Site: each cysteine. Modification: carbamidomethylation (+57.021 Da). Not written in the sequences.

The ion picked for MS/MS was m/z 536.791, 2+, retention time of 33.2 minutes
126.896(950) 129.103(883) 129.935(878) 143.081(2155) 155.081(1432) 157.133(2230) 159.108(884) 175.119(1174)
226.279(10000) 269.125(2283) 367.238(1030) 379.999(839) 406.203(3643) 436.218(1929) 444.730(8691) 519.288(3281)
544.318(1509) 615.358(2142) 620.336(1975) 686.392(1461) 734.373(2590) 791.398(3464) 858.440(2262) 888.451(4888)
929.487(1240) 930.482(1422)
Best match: LAPGNTLSSGR
Confidence in the match: high, 99%
Other contenders: none in contention
Modified residues: none
Elemental formula: C44H77N15O16
Intensity explained: 58%
Backbone bonds with an ion: 7 of 10
Species: Chlamydomonas reinhardtii
Peak identities: 175.12 -> y1+, 406.20 -> y4+, 519.29 -> y5+, 620.34 -> y6+, 734.37 -> y7+, 791.40 -> y8+, 888.45 -> y9+, 444.73 -> y9++, 436.22 -> b5-NH3+, 157.13 -> a2+, 155.08 -> PG internal, 269.13 -> PGN internal

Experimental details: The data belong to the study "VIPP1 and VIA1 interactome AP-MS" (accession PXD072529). The study covers Synechocystis sp. PCC 6803 and Chlamydomonas reinhardtii. Recorded for this sample: extract: co-immunoprecipitation eluate, in-gel trypsin digest. Proteolytic enzyme: trypsin. Precursor fragmentation: HCD.